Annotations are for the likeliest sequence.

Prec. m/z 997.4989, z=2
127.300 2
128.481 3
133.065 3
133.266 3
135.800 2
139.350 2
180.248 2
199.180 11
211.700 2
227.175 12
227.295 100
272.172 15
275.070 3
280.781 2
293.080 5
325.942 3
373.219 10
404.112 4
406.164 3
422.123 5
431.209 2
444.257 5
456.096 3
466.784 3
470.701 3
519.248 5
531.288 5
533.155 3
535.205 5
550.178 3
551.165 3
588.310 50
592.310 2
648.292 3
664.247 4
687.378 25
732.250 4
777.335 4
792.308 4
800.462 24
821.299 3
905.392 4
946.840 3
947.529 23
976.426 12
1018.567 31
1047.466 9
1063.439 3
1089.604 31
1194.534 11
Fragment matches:
y2: 272.17
y3: 373.22
y4: 444.26
y5: 531.29
y6: 588.31
y7: 687.38
y8: 800.46
y9: 947.53
y10: 1018.57
y11: 1089.60
b2: 227.18
b4: 519.25
b5: 648.29
b6: 777.34
b7: 905.39
b8: 976.43
b9: 1047.47
b10: 1194.53
a2: 199.18
int. EM(+31.99)-H2O: 275.07
int. EM(+31.99): 293.08
int. EM(+31.99)E-H2O: 404.11
int. LEM(+31.99): 406.16
int. EM(+31.99)E: 422.12
int. LEM(+31.99)E: 535.21
int. M(+31.99)EEQ: 550.18
int. EM(+31.99)EE: 551.17
Best match: LLEM(+31.99)EEQAAFLVGSATPR
Probability correct: 90%
PTMs: dioxidation on M4
Formula: C86H140N22O30S
Bonds covered: 14 of 17
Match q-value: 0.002
Protein: Amine oxidase [copper-containing] 3 (AOC3, Q16853)
Species: Homo sapiens
Measured neutral mass: 1992.983 Da

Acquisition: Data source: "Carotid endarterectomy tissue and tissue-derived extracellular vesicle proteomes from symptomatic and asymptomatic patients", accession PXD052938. Species of origin: Homo sapiens. The proteins were cleaved with trypsin. Run on Orbitrap Exploris 480, fragmented with HCD.